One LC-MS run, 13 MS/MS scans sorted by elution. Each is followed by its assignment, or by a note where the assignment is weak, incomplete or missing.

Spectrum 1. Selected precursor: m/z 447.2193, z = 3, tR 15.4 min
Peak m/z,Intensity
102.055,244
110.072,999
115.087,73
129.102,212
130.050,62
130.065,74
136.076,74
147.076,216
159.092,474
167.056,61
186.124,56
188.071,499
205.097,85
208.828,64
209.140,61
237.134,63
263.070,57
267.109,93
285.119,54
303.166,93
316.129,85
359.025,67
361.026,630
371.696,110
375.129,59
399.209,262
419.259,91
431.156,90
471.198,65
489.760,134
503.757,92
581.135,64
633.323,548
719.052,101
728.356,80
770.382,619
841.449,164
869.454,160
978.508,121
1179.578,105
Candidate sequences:
* RQNPHHVHEW (very likely)
Peak identities: 205.097 [y1], 471.198 [y3], 399.209 [b3], 633.323 [b5], 770.382 [b6], 869.454 [b7], 503.757 [b8^2], 316.129 [y2-18], 841.449 [a7], 209.140 [internal HV-28], 237.134 [internal HV], 267.109 [internal HE], 102.055 [imm(E)], 110.072 [imm(H)], 159.092 [imm(W)]

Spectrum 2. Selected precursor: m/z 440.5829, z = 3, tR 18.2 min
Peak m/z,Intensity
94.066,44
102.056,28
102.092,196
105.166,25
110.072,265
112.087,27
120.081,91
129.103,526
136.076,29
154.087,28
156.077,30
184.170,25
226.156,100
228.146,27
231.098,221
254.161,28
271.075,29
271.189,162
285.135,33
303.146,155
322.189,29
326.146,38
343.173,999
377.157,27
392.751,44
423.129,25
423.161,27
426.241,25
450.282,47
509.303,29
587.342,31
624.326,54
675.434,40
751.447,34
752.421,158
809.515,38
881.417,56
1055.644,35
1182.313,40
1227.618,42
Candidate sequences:
* RADPKKALHHF (near certain)
Peak identities: 303.146 [y2], 624.326 [y5], 752.421 [y6], 228.146 [b2], 343.173 [b3], 509.303 [b9^2], 285.135 [y2-18], 326.146 [b3-17], 226.156 [internal PK], 322.189 [internal ALH], 450.282 [internal KALH], 675.434 [internal PKKALH], 110.072 [imm(H)], 112.087 [imm(R-17)], 120.081 [imm(F)]

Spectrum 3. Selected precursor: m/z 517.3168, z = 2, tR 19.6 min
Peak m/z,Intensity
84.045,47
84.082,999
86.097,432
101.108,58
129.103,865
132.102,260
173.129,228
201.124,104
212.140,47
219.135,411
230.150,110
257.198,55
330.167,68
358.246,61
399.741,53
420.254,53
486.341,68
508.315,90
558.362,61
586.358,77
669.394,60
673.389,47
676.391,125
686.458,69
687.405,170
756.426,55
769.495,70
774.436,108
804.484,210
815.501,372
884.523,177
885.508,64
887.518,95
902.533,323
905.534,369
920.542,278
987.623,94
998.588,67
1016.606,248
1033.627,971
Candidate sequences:
* KTKKSLESI (near certain)
Peak identities: 132.102 [y1], 219.135 [y2], 676.391 [y6], 804.484 [y7], 905.534 [y8], 230.150 [b2], 358.246 [b3], 486.341 [b4], 686.458 [b6], 815.501 [b7], 902.533 [b8], 201.124 [y2-18], 330.167 [y3-18], 887.518 [y8-18], 212.140 [b2-18], 399.741 [b7-17^2], 884.523 [b8-18], 885.508 [b8-17], 101.108 [a1], 508.315 [precursor-18^2], 1033.627 [precursor], 257.198 [internal KK], 84.045 [imm(E-18)], 84.082 [imm(K-17)], 86.097 [imm(L/I)]

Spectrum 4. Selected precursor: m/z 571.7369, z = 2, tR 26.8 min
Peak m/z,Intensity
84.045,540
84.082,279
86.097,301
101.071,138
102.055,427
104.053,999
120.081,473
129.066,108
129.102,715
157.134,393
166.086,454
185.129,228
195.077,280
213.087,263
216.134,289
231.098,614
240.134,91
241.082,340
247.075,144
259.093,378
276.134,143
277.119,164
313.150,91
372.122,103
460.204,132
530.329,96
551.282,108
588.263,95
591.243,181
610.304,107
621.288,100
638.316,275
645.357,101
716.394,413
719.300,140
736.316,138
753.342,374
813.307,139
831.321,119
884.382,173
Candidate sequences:
* EEMDSKEQF (near certain)
Peak identities: 166.086 [y1], 551.282 [y4], 638.316 [y5], 753.342 [y6], 884.382 [y7], 259.093 [b2], 276.134 [y2-18], 277.119 [y2-17], 621.288 [y5-17], 736.316 [y6-17], 241.082 [b2-18], 372.122 [b3-18], 831.321 [b7-18], 102.055 [a1], 231.098 [a2], 216.134 [internal SK], 247.075 [internal MD], 460.204 [internal DSKE], 84.045 [imm(E-18)], 84.082 [imm(K-17)], 101.071 [imm(Q)], 104.053 [imm(M)], 120.081 [imm(F)]

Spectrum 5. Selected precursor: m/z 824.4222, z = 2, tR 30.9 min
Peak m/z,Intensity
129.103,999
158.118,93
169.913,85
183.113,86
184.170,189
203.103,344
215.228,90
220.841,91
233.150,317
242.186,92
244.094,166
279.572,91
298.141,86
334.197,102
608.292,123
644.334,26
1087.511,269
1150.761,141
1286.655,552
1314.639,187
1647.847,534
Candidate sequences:
* KLMDNQNKDQVTTL (very likely)
Peak identities: 233.150 [y2], 334.197 [y3], 242.186 [b2], 1087.511 [b9], 608.292 [b10^2], 1314.639 [b11], 1286.655 [a11]

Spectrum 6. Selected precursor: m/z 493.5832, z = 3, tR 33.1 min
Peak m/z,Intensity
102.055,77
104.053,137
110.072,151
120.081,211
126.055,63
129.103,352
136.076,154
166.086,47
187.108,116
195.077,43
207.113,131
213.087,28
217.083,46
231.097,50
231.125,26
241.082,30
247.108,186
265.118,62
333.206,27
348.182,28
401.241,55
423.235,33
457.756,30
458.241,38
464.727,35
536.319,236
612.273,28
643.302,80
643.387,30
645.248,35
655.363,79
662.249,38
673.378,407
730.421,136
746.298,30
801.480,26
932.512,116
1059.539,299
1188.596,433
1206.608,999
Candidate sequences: unknown

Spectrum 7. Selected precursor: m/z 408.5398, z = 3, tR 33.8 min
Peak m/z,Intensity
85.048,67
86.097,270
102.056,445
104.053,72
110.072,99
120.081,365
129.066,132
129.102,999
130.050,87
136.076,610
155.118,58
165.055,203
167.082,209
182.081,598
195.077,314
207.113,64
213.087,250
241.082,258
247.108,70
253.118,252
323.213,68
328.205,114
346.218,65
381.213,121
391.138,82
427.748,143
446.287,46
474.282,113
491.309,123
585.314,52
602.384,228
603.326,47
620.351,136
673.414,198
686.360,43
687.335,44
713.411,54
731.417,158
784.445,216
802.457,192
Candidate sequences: unknown

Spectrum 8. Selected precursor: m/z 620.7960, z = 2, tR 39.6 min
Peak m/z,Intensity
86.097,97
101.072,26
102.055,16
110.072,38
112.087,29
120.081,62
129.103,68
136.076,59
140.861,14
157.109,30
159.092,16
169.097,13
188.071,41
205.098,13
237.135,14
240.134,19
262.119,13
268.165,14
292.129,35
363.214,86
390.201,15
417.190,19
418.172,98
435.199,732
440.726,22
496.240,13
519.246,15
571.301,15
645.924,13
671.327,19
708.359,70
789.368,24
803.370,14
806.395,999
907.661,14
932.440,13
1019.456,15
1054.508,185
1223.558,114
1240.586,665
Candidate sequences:
* RYDPRFNSW (very likely)
Peak identities: 205.098 [y1], 292.129 [y2], 806.395 [y6], 435.199 [b3], 789.368 [y6-17], 417.190 [b3-18], 418.172 [b3-17], 671.327 [b5-17], 932.440 [b7-17], 1019.456 [b8-17], 1240.586 [precursor], 262.119 [internal FN], 112.087 [imm(R-17)], 120.081 [imm(F)], 136.076 [imm(Y)], 159.092 [imm(W)]

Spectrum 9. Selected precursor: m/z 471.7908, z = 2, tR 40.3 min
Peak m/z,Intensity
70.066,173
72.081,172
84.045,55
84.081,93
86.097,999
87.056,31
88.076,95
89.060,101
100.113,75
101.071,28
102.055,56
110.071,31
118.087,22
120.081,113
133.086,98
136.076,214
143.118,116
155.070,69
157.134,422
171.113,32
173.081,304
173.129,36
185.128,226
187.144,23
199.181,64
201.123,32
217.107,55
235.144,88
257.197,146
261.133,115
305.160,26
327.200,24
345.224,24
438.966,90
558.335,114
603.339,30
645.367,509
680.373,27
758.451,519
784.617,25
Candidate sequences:
* ALLSGVRQV (very likely)
Peak identities: 118.087 [y1], 558.335 [y5], 645.367 [y6], 758.451 [y7], 185.128 [b2], 157.134 [a2], 173.129 [internal LS-28], 201.123 [internal LS], 72.081 [imm(V)], 84.045 [imm(Q-17)], 86.097 [imm(L/I)], 101.071 [imm(Q)]

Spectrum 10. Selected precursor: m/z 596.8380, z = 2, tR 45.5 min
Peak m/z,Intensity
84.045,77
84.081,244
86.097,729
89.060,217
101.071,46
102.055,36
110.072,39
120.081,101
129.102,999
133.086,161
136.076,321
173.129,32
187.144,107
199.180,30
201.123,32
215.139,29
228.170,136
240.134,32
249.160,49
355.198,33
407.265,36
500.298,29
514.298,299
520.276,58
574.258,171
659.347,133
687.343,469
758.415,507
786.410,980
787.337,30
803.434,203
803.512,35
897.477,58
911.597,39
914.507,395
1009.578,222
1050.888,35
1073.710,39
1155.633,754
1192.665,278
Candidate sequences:
* RESNSIVKIF (very likely)
Peak identities: 407.265 [y3], 574.258 [b5], 687.343 [b6], 786.410 [b7], 914.507 [b8], 514.298 [b9^2], 897.477 [b8-17], 1009.578 [b9-18], 659.347 [a6], 758.415 [a7], 1192.665 [precursor], 173.129 [internal SI-28], 201.123 [internal SI], 228.170 [internal VK], 84.045 [imm(E-18)], 84.081 [imm(K-17)], 86.097 [imm(L/I)], 102.055 [imm(E)], 120.081 [imm(F)]

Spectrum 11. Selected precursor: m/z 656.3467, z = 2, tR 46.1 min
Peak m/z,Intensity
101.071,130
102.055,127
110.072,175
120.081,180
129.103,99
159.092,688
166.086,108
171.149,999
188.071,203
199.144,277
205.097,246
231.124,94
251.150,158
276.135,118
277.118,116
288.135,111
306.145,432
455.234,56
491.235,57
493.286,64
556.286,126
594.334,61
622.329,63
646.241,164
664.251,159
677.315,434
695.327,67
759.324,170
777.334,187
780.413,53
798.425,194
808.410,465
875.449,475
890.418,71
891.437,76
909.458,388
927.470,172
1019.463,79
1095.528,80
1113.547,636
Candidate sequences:
* VVWENKHITW (near certain)
Peak identities: 205.097 [y1], 306.145 [y2], 556.286 [y4], 798.425 [y6], 927.470 [y7], 1113.547 [y8], 199.144 [b2], 288.135 [y2-18], 780.413 [y6-18], 909.458 [y7-18], 455.234 [y7-18^2], 1095.528 [y8-18], 875.449 [b7-18], 171.149 [a2], 251.150 [internal HI], 493.286 [internal NKHI], 102.055 [imm(E)], 110.072 [imm(H)], 159.092 [imm(W)]

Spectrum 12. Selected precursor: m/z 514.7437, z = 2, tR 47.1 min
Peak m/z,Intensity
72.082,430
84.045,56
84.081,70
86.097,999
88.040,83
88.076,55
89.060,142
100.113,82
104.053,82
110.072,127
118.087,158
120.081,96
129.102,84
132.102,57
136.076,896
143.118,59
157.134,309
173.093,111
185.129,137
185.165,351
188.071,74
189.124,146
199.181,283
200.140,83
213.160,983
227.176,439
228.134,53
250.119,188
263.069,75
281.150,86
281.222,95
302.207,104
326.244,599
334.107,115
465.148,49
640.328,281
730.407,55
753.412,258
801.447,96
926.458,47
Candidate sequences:
* ALMADM[Oxidation]VYV (long shot)
* ALM[Oxidation]ADMVYV (long shot)
These differ only in where the modification sits.
Peak identities (first sequence): 118.087 [y1], 281.150 [y2], 185.129 [b2], 157.134 [a2], 334.107 [internal ADM[Oxidation]], 465.148 [internal MADM[Oxidation]], 72.082 [imm(V)], 86.097 [imm(L/I)], 88.040 [imm(D)], 104.053 [imm(M)], 136.076 [imm(Y)]

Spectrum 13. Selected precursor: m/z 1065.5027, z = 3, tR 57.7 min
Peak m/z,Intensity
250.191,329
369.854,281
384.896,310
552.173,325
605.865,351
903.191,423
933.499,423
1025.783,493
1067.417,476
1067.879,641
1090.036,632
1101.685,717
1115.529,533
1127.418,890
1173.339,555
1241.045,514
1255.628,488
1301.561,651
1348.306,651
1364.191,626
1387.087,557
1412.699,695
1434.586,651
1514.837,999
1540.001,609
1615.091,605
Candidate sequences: not identified

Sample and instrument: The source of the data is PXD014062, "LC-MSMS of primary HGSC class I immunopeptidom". organism=Homo sapiens. Sample details: material: ovarian tumor tissue; clinical group: high-grade serous ovarian carcinoma; extract: MHC class I immunoprecipitated peptides (W6/32). These peptides were analyzed without prior protease digestion. Data were collected on Q Exactive HF.